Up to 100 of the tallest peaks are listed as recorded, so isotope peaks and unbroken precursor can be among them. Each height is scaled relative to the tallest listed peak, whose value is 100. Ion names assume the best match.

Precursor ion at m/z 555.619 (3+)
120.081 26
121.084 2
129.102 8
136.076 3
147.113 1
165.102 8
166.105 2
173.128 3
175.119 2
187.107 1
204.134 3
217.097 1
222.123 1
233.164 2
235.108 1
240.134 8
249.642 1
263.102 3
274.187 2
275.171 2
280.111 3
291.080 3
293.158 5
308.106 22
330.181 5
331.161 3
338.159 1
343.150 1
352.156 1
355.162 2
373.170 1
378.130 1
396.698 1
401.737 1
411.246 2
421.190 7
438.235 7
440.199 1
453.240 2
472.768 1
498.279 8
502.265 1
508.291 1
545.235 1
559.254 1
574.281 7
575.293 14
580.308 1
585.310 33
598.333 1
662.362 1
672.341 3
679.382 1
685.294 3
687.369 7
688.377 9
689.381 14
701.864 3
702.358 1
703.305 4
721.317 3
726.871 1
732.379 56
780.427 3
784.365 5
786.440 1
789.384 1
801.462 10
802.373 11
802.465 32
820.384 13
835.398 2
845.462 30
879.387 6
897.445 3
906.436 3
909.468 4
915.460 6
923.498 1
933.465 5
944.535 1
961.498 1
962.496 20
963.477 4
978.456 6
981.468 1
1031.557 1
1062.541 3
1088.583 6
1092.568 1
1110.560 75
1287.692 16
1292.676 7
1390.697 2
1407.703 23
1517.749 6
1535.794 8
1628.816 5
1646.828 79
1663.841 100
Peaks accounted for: y1+ +R at 175.119, y2+ +V at 274.187, y3+ +H at 411.246, y4+ +S at 498.279, y4++ at 249.642, y5+ +S at 585.310, y5++ at 293.158, y6+ +F at 732.379, y7+ +L at 845.462, y8+ +V at 944.535, y8++ at 472.768, y9+ +S at 1031.557, y10+ +G at 1088.583, y12+ +GF at 1292.676, y13+ +D at 1407.703, y14+ +K at 1535.794, b3+ +EKD at 373.170, b7+ at 721.317, b8+ +V at 820.384, b9+ +L at 933.465, b2-H2O+ at 240.134, b3-H2O+ at 355.162, b5-H2O+ at 559.254, b7-H2O+ at 703.305, b7-H2O++ at 352.156, b8-H2O+ at 802.373, b9-H2O+ at 915.460, Imm-F at 120.081, Imm-F 13C at 121.084
Matches:
1. EKDGFGSVLFSSHVR | 99%
Mods: none
Chemical formula: C74H113N21O23
Calculated mass: 1663.8318 Da
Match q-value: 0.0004
Protein: Unconventional myosin-Ig (Myo1g, Q5SUA5)
Location: 868-882
Protein's organism: Mus musculus

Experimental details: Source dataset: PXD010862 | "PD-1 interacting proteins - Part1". The biological source of the sample is Mus musculus. Short-term expanded CD4+ T cells were lysed in n-dodecyl-β-maltoside buffer. Affinity purification was on Strep-Tactin beads with D-biotin elution, then tryptic digestion. Analysis was on an Orbitrap Fusion Lumos using DDA HCD for the spectral library and SWATH-MS for quantification. Sample details: material: CD4+ effector T cells; extract: Strep-Tactin affinity purification of PD-1 complexes. Proteolysis was carried out with trypsin. Acquisition instrument: Orbitrap Fusion Lumos. Peaks come from MaxQuant's processed lists, in which most multiply charged fragments are given as 1+.